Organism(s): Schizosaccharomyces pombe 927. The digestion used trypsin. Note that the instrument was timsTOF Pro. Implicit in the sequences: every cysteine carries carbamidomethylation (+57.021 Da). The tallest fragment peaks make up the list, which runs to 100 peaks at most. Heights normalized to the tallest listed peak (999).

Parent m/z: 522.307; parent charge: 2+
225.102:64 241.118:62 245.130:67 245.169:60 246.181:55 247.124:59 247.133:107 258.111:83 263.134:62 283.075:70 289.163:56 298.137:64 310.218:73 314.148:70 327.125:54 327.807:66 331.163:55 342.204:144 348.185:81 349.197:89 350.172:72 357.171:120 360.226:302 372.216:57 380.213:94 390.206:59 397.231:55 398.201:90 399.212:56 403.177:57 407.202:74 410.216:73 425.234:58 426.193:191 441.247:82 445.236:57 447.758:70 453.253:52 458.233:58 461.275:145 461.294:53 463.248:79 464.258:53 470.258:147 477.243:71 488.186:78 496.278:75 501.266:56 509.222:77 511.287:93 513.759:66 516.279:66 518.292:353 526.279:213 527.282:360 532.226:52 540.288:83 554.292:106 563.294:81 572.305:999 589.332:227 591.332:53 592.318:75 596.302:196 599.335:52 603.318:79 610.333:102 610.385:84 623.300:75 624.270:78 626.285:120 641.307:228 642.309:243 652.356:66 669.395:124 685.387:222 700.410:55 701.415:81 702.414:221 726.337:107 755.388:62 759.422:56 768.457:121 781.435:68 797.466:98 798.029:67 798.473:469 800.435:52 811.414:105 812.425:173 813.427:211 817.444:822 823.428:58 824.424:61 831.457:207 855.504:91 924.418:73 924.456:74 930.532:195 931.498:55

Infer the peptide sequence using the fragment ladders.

For the precursor at m/z 522.307 in charge state 2+, the neutral mass is 1042.599 Da.

y series, C-terminal residue first, counted from water plus a proton (19.018):
y ion 348.185: +329.167 = a gap that this step does not resolve
y ion 461.275: +113.090 = L/I
y ion 518.292: +57.017 = G
y ion 589.332: +71.040 = A
y ion 702.414: +113.082 = L/I
y ion 817.444: +115.030 = D
y ion 930.532: +113.088 = L/I
From the last y ion to the whole peptide (MH+): 113.07 = L/I

Combined: LLDLAGL<329.167>. These steps give only the mass of each gap. Leu and Ile weigh the same, so both are written L.

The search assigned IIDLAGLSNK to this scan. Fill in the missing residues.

Gap 329.167 -> SNK (329.170)
The peptide's calculated mass is 1042.602 Da.

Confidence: 0.99
Matched peaks:
348.185: y3
461.275: y4
518.292: y5
589.332: y6
702.414: y7
817.444: y8
930.532: y9
342.204: b3
331.163: y3-NH3
501.266: y5-NH3
572.305: y6-NH3
685.387: y7-NH3